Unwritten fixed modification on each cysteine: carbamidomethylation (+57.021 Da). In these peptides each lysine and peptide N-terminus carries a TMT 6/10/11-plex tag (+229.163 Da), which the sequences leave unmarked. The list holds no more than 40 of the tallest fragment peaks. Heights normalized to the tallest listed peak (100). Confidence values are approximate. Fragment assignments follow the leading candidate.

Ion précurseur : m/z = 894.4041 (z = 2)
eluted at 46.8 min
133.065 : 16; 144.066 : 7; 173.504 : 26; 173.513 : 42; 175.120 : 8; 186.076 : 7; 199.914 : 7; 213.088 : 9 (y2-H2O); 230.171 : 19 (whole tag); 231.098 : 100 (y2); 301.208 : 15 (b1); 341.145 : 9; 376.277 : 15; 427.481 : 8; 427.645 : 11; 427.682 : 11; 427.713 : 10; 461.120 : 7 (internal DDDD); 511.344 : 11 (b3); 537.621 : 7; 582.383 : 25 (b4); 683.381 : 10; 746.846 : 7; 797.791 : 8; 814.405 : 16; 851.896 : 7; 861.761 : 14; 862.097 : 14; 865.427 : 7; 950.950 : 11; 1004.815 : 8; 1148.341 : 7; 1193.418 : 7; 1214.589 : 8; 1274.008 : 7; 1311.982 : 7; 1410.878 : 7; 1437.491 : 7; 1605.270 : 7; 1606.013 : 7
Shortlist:
  APLATGEDDDDEVPD (85%)
Chemical formula: C71[13C]4H115N16[15N]O33
Error: -0.6 ppm
Explained intensity: 35%
Cleavages seen: 4 of 14
Protein: Transcription factor BTF3 (BTF3, P20290)
Location: 178-192
Protein's organism: Homo sapiens

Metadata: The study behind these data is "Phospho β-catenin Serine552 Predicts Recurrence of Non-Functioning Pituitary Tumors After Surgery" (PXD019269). The sample was obtained from Homo sapiens. SDS lysis of frozen tumour tissue, pooling per subgroup, trypsin digestion, TMT 4-plex labelling, basic pH RP fractionation into 12 fractions, TiO2 phosphopeptide enrichment; nanoLC-MS/MS on Orbitrap Fusion/Velos, HCD, data-dependent. Conditions of this sample: material: pituitary tumour tissue; clinical group: non-functioning pituitary tumour; extract: TiO2 phosphopeptide enrichment; tmt channels: non-invasive/non-recurrent (126), invasive (127, 129), recurrent (130); fraction: bRPLC fraction 6. Peptides were produced with trypsin as the protease. Peptides were fragmented with HCD.